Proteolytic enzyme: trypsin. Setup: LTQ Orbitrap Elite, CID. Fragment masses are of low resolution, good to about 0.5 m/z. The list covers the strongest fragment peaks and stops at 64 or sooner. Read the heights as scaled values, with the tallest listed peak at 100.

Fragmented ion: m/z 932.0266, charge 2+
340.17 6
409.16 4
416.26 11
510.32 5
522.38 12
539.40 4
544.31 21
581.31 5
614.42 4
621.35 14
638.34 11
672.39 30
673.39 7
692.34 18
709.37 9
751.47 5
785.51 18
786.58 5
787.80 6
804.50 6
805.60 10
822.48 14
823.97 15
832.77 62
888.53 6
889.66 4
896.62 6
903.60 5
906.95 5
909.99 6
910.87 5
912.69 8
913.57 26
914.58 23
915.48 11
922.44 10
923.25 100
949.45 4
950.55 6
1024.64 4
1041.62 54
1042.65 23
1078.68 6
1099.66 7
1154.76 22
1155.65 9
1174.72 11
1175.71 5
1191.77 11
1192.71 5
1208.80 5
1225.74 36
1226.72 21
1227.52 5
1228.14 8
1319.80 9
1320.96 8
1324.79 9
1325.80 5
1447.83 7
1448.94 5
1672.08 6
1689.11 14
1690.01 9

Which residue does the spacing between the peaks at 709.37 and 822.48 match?
The gap is 113.11, which matches leucine or isoleucine (L/I), residue mass 113.08.

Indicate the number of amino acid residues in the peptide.
It has 16 residues.

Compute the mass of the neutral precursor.
The expression (m/z − 1.00728) × 2 evaluates to 1862.039 Da.

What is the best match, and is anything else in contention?
- QAPELVAIQQLQQQIR, firm

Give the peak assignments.
mz,ion
416.26,y3+
544.31,y4+
672.39,y5+
785.51,y6+
913.57,y7+
1041.62,y8+
1154.76,y9+
1225.74,y10+
1324.79,y11+
832.77,y14++
539.40,b5+
638.34,b6+
709.37,b7+
822.48,b8+
950.55,b9+
1078.68,b10+
1191.77,b11+
1319.80,b12+
1447.83,b13+
1689.11,b15+
896.62,y7-NH3+
1024.64,y8-NH3+
1208.80,y10-NH3+
409.16,b4-NH3+
522.38,b5-NH3+
621.35,b6-NH3+
692.34,b7-NH3+
804.50,b8-H2O+
1174.72,b11-NH3+
1672.08,b15-NH3+
923.25,p-H2O++
673.39,y5+ M+1
786.58,y6+ M+1
1042.65,y8+ M+1
1155.65,y9+ M+1
1175.71,b11-NH3+ M+1
1192.71,b11+ M+1
1226.72,y10+ M+1
1320.96,b12+ M+1
1325.80,y11+ M+1
1448.94,b13+ M+1
1690.01,b15+ M+1